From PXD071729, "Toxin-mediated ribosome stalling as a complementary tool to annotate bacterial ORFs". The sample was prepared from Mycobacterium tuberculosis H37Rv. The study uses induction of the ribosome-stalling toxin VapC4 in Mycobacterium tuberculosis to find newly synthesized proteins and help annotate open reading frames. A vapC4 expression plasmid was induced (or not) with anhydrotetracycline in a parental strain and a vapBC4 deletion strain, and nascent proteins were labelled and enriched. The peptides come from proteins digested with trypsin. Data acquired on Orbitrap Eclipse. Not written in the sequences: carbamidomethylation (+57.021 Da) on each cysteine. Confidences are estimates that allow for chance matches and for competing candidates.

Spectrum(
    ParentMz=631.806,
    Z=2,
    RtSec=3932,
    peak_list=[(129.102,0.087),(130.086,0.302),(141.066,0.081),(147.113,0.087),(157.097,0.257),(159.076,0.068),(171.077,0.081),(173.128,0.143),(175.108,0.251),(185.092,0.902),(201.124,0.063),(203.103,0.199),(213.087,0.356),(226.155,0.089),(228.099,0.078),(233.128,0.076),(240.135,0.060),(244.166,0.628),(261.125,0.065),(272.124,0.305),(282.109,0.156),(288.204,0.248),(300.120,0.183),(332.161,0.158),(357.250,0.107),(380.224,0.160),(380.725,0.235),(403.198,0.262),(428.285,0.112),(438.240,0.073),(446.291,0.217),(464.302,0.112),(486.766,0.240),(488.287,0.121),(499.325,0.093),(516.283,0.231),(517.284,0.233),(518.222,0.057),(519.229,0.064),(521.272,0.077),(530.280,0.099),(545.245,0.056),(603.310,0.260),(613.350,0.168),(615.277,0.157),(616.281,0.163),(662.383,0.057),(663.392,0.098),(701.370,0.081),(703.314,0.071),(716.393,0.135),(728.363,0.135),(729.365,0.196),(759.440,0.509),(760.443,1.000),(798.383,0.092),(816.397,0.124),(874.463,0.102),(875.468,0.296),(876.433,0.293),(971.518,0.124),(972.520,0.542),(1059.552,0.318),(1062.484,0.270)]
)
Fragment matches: 288.204 [y2], 603.310 [y5], 716.393 [y6], 876.433 [y7], 1062.484 [y9], 201.124 [b2], 240.135 [b3-H2O], 173.128 [a2]
Candidate peptides:
1) VTGECLAEDLR	90%
Modified residues: only the fixed ones
Formula: C51H87N15O20S
Theoretical neutral mass: 1261.5973 Da
Matched intensity: 12%
Bond coverage: 5 of 10
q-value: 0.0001
Protein match: OXPP cycle protein OpcA (opcA, O06813)
Position in protein: 272-282
Measured neutral mass: 1261.597 Da
Probable co-eluting peptide: TTSPDPYAALPK/2 at m/z 630.83, with 147.113 [y1], 203.103 [b2], 244.166 [y2], 357.250 [y3], 428.285 [y4], 499.325 [y5], 662.383 [y6], 759.440 [y7], 874.463 [y8], 971.518 [y9]